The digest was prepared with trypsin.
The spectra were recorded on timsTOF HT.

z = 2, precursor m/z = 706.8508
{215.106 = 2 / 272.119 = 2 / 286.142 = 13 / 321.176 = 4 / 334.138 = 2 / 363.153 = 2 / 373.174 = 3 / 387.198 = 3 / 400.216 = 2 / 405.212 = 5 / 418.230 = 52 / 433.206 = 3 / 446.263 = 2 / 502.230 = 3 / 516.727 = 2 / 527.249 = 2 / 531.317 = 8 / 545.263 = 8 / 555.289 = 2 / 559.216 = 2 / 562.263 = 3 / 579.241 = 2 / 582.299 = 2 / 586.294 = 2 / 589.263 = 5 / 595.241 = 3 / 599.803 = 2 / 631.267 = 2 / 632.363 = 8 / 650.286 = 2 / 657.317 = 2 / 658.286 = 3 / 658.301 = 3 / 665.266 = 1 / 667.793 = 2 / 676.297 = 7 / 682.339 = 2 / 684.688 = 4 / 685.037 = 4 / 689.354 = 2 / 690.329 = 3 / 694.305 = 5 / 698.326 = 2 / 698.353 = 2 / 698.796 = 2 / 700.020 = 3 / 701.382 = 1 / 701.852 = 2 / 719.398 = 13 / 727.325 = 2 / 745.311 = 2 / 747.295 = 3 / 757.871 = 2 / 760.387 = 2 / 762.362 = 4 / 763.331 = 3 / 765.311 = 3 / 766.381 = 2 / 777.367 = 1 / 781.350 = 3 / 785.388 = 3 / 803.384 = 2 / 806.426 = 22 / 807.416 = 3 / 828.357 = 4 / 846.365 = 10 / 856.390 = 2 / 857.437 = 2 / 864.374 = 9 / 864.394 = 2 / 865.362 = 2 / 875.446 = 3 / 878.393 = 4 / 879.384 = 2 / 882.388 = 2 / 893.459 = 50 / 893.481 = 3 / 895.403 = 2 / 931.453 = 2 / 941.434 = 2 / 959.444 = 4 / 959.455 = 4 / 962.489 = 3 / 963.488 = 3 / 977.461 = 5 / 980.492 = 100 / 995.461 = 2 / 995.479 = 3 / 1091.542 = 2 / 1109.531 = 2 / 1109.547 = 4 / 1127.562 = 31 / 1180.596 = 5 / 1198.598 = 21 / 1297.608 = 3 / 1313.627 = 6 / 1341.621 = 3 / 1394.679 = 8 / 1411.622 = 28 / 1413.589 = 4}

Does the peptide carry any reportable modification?
No reportable modification.

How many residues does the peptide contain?
A total of 14 residues.

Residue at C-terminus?
The residue is lysine (K).

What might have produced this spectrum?
VDAFSSSSTIPSSK
Conf.: 0.99

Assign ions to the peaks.
321.176,y3
418.230,y4
531.317,y5
632.363,y6
719.398,y7
806.426,y8
893.459,y9
980.492,y10
1127.562,y11
1198.598,y12
599.803,y12(2+)
1313.627,y13
657.317,y13(2+)
215.106,b2
286.142,b3
433.206,b4
694.305,b7
882.388,b9
995.461,b10
400.216,y4-H2O
701.382,y7-H2O
875.446,y9-H2O
962.489,y10-H2O
1109.547,y11-H2O
1180.596,y12-H2O
502.230,b5-H2O
589.263,b6-H2O
676.297,b7-H2O
763.331,b8-H2O
864.374,b9-H2O
977.461,b10-H2O
405.212,a4
334.138,internal-DAF
363.153,internal-SSST
963.488,y10-H2O iso1

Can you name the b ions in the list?
b2, b3, b4, b7, b9 and b10.

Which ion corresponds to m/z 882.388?
The peak at m/z 882.388 comes from b9, that is, the first 9 residues (VDAFSSSST), charge 1+.